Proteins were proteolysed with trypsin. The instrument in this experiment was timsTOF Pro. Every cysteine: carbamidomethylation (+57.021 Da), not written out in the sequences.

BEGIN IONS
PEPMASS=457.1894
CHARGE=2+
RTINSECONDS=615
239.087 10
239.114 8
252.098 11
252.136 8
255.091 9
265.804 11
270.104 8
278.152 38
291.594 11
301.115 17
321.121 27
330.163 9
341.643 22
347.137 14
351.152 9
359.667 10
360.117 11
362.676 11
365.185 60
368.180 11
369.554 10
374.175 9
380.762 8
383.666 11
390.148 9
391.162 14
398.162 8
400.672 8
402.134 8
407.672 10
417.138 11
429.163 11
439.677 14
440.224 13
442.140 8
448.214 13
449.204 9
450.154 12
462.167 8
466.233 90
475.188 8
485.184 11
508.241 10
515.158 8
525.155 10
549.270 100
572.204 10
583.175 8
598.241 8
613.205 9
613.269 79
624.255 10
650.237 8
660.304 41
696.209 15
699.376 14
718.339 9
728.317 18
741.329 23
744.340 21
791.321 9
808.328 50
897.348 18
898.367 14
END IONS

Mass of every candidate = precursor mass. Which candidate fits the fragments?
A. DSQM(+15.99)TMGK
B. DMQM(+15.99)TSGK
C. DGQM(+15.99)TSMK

Candidate C, DGQM(+15.99)TSMK.

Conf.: 99%
What each peak is: 278.152 = y2, 301.115 = b3, 365.185 = y3, 391.162 = y7-NH3^2, 449.204 = y4-NH3, 466.233 = y4, 549.270 = y5-CH4SO, 613.269 = y5, 741.329 = y6